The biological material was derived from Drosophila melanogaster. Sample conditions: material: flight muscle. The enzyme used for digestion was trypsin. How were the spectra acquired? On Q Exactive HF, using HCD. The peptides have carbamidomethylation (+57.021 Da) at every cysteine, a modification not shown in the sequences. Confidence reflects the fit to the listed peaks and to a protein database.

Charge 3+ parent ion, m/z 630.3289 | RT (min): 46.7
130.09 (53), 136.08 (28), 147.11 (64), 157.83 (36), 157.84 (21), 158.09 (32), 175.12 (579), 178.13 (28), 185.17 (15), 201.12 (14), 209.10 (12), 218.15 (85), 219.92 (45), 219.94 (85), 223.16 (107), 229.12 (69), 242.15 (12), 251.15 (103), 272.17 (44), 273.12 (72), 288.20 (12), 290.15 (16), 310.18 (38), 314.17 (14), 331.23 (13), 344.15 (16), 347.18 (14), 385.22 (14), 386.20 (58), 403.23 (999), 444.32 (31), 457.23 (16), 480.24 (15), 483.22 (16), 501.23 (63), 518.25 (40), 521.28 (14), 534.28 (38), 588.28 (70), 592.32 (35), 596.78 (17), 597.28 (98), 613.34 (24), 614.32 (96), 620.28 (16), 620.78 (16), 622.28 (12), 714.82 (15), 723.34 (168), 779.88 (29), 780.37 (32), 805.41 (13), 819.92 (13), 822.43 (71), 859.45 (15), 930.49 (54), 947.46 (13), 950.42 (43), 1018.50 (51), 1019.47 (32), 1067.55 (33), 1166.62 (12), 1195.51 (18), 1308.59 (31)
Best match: HLNGVAMVHAENGDIIAK (0.99)
Modified residues: none | Calculated mass: 1887.9625 Da | Cleavages seen: 11 of 17 | Neutral mass: 1887.965 Da | Residues whose order the peaks leave open: H1-L2, N3-V5, E11-D14
Peak annotations: b14++ (723.34), a2 (223.16), b2 (251.15), y2 (218.15), b8 (822.43), y1 (147.11), y9 (930.49), y1-NH3 (130.09), y10++ (534.28), b6 (592.32), y10 (1067.55), b15++ 13C (780.37), y4 (444.32), b15++ (779.88), y9-NH3++ (457.23), b9++ (480.24), b14-NH3++ (714.82), y8 (859.45), b5 (521.28), y2-NH3 (201.12), b3-H2O (347.18), y16++ (819.92), y3 (331.23), b8-NH3 (805.41), y11 (1166.62)